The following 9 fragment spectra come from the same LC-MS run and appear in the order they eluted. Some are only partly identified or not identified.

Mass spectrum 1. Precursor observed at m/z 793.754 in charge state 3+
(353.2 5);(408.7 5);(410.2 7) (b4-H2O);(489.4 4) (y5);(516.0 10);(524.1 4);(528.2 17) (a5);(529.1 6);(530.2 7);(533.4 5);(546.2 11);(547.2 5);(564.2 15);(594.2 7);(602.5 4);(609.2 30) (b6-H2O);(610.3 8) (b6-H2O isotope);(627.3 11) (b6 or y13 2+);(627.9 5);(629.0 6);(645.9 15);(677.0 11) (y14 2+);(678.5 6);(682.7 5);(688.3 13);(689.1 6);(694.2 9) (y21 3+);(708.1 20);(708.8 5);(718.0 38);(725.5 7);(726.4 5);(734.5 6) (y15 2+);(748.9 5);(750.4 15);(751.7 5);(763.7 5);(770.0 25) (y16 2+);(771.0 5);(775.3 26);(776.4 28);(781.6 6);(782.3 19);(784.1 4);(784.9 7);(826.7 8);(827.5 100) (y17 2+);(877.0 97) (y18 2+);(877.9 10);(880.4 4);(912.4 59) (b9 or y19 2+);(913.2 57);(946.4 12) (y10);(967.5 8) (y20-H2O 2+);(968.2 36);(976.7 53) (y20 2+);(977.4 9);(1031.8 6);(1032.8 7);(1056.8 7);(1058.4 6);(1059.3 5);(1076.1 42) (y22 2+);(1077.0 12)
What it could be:
1. EVAQQAVDADVHAVGVSTLAAGHK[Label:13C(6)] (90%)
Source protein: Methylmalonyl-CoA mutase, mitochondrial (Mmut, P16332) | Organism: Mus musculus

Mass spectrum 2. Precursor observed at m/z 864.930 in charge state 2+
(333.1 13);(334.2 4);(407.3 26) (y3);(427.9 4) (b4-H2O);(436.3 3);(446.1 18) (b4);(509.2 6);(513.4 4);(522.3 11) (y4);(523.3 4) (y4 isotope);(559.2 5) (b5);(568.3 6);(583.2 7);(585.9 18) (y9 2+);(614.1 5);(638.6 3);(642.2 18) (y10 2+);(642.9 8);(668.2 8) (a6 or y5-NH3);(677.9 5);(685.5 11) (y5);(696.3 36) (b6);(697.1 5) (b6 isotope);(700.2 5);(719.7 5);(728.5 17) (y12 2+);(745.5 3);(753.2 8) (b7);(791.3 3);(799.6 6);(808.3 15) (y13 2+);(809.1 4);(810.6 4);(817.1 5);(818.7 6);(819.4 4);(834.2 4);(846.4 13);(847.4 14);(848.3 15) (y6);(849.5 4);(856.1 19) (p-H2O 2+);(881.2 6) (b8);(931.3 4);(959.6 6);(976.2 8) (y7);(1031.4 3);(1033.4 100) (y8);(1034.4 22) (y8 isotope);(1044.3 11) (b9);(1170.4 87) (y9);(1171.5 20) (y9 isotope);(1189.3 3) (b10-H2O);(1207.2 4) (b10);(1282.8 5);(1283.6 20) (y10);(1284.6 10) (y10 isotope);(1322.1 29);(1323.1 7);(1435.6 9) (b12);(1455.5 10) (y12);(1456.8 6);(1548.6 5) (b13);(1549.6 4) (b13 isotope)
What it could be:
1. IC[Carbamidomethyl]GDIHGQYYDLLR[Label:13C(6)] (99%)

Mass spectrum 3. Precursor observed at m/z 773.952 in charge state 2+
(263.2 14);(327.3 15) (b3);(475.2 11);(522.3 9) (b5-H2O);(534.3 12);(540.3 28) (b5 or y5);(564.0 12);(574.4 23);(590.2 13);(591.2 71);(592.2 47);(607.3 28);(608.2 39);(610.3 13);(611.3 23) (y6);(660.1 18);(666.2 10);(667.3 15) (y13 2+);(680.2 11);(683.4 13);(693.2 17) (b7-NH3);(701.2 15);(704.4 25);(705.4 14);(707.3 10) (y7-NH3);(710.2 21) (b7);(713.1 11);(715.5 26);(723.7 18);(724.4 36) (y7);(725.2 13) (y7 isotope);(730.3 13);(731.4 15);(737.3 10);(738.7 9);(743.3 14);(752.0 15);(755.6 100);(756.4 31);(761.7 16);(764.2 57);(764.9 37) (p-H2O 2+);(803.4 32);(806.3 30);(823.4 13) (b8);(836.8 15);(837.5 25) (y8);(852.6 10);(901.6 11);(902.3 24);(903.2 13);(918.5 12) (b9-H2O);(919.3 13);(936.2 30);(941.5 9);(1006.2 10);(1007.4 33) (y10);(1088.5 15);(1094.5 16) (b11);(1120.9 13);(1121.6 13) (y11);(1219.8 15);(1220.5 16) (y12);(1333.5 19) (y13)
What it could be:
1. NVIVNGLILASDGQK[Label:13C(6)] (99%)
Source protein: Isoleucine--tRNA ligase, cytoplasmic (Iars1, Q8BU30) | Organism: Mus musculus

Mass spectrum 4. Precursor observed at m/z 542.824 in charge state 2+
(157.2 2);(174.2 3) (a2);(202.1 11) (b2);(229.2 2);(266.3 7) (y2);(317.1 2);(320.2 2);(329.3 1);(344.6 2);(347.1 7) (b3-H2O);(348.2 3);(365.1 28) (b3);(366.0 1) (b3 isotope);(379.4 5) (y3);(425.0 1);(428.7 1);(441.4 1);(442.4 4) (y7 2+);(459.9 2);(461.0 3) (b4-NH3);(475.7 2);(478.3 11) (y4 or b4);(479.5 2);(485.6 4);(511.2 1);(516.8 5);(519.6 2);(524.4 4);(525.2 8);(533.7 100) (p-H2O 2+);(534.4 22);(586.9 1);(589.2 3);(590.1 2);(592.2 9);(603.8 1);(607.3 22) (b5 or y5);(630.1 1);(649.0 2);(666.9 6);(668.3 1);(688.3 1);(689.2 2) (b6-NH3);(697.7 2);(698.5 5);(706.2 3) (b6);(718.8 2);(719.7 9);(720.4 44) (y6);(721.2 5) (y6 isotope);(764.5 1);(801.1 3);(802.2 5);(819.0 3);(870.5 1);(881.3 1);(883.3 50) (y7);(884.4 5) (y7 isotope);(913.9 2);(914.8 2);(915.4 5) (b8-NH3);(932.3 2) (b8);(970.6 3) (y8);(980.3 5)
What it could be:
1. NSYLEVLLK[Label:13C(6)] (99%)
Source protein: Protein disulfide-isomerase A6 (Pdia6, Q922R8) | Organism: Mus musculus

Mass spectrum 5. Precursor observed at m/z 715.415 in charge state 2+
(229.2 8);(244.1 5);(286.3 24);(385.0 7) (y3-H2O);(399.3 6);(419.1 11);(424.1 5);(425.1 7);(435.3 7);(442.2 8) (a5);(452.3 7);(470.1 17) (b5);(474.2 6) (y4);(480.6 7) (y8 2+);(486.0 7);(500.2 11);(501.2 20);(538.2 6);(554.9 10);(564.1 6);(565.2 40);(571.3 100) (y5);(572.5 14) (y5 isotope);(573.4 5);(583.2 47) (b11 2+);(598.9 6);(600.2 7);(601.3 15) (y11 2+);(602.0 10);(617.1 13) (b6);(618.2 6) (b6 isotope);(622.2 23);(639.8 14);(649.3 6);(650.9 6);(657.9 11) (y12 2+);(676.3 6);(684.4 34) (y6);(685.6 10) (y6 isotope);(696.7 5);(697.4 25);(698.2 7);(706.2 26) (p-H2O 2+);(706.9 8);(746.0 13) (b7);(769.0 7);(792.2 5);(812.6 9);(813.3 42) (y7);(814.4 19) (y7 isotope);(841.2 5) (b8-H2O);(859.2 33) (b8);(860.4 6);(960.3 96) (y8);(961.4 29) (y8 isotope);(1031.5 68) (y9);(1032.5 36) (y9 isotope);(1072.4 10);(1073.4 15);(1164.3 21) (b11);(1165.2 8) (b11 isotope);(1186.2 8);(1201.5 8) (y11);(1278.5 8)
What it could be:
1. DLGLAFEIPAHIK[Label:13C(6)] (99%)
Source protein: ATP-dependent RNA helicase DDX1 (Ddx1, Q91VR5) | Organism: Mus musculus

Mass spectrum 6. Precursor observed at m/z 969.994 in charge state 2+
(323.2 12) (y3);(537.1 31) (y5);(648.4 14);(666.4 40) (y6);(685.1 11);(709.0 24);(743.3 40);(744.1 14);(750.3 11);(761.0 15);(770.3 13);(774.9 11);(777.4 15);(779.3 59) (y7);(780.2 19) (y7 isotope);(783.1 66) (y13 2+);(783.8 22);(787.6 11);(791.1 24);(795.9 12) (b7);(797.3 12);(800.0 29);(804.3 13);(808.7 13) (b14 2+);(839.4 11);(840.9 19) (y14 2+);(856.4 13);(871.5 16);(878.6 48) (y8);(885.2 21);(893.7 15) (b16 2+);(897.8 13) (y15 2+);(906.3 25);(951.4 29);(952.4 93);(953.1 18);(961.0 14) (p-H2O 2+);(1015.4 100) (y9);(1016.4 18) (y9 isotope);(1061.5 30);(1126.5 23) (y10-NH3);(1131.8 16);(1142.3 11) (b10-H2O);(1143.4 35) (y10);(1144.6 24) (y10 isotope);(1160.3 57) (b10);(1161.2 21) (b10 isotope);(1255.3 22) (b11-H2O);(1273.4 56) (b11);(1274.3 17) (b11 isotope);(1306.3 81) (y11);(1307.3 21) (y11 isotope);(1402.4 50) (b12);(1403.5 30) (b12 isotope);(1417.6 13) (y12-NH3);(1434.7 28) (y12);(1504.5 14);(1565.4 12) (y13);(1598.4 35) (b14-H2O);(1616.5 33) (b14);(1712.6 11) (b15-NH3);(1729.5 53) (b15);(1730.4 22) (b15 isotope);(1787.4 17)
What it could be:
1. GSNDMQYQHVIETLIGK[Label:13C(6)] (99%)
Source protein: T-complex protein 1 subunit epsilon (Cct5, P80316) | Organism: Mus musculus

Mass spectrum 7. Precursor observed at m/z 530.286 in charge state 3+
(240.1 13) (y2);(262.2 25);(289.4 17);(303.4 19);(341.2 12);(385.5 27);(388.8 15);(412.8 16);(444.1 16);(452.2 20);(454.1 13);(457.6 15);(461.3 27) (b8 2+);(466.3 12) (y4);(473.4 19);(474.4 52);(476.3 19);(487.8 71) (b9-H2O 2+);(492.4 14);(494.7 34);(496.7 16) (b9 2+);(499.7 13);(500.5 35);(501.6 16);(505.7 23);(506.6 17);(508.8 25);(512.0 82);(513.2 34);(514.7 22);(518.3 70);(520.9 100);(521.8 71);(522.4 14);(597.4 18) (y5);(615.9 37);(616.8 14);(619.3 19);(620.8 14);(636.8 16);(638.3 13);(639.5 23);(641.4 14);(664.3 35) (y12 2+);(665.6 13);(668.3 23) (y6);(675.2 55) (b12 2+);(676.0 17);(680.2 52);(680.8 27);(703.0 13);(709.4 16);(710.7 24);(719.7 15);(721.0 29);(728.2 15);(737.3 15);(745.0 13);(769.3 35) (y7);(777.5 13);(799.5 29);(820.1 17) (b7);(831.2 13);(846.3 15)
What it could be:
1. NFTTEQVTAMLLSK[Label:13C(6)] (80%)

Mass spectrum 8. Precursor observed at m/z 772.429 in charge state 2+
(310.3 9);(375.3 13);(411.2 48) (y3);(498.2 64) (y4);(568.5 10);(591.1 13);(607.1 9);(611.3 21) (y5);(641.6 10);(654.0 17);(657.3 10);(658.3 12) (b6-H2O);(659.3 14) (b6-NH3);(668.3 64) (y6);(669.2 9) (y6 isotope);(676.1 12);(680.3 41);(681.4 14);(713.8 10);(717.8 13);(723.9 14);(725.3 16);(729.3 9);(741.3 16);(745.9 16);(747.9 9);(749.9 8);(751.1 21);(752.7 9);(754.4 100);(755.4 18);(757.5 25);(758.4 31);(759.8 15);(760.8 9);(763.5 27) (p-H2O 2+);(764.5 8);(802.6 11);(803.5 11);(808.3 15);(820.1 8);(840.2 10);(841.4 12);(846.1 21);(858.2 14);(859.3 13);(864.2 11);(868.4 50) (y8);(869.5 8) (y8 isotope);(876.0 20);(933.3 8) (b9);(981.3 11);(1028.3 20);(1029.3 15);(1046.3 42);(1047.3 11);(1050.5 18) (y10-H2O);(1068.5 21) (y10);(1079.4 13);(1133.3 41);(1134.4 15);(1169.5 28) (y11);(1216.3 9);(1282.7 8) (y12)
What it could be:
1. NFLTSLVTGLSTER[Label:13C(6)] (99%)
Source protein: E3 ubiquitin-protein ligase listerin (Ltn1, Q6A009) | Organism: Mus musculus

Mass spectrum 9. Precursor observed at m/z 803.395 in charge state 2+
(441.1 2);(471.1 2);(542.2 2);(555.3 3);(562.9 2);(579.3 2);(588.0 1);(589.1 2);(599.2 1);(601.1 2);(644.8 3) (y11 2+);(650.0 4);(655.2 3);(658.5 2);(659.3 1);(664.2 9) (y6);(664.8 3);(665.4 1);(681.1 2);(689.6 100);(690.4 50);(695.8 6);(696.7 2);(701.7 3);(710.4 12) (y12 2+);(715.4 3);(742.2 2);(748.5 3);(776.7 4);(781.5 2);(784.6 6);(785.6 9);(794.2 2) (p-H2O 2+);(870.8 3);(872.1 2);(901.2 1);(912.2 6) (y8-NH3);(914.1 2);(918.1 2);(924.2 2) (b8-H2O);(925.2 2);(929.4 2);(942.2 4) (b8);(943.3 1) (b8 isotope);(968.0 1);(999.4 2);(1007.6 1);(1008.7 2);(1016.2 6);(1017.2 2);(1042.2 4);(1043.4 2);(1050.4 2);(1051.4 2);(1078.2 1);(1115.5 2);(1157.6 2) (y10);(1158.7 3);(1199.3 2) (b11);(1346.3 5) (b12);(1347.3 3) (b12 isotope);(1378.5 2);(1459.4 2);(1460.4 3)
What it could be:
1. GEMMDLQHGSLFLK (90%)

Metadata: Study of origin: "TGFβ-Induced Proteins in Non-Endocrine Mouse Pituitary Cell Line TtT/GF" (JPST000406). Species of origin: Mus musculus. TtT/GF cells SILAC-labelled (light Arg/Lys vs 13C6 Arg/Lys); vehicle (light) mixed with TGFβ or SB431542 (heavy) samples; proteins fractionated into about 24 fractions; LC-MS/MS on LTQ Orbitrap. Experimental condition: strain: TtT/GF; material: cultured cells; silac mix: vehicle (light) and SB431542 TGFβ receptor I inhibitor (heavy); fraction: fraction 8. Protease used: trypsin. Mass spectrometer: LTQ Orbitrap. Fragment m/z values are accurate only to about 0.5.